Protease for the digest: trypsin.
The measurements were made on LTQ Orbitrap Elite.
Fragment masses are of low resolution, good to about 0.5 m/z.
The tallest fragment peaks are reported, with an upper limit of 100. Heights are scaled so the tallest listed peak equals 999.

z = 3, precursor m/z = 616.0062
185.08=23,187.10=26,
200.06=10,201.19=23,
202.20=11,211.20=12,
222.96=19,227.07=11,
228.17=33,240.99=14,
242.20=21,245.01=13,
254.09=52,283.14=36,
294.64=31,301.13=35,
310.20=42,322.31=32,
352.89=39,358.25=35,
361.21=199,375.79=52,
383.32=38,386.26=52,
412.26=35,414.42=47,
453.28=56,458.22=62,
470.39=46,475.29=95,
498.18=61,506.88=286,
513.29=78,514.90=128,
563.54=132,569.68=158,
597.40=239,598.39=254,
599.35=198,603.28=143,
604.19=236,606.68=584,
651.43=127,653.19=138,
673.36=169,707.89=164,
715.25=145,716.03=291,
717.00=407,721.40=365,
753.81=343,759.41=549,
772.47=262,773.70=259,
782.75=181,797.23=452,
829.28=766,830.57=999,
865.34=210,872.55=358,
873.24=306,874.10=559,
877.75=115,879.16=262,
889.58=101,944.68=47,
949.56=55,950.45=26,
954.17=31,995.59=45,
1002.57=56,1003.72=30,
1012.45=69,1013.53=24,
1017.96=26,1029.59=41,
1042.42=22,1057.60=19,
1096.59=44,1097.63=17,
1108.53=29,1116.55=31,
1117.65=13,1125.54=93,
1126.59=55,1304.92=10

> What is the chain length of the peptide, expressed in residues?
The peptide is 15 residues long.

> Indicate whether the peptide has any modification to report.
Modified: yes (a SILAC label on K15).

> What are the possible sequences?
VSNLQYLHSYLTYIK[+4.0251] [high, 99%]

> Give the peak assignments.
* 830.57 = y13++
* 874.10 = y14++
* 717.00 = y11++
* 707.89 = y11-H2O++
* 603.28 = b10++
* 653.19 = y10++
* 514.90 = y8++
* 386.26 = a4
* 414.42 = b4
* 283.14 = b3-H2O
* 301.13 = b3
* 187.10 = b2
* 1042.42 = b9

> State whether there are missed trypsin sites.
No site was missed.

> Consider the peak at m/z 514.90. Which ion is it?
Assignment for m/z 514.90: y8++, i.e. the last 8 residues (HSYLTYIK), charge 2+.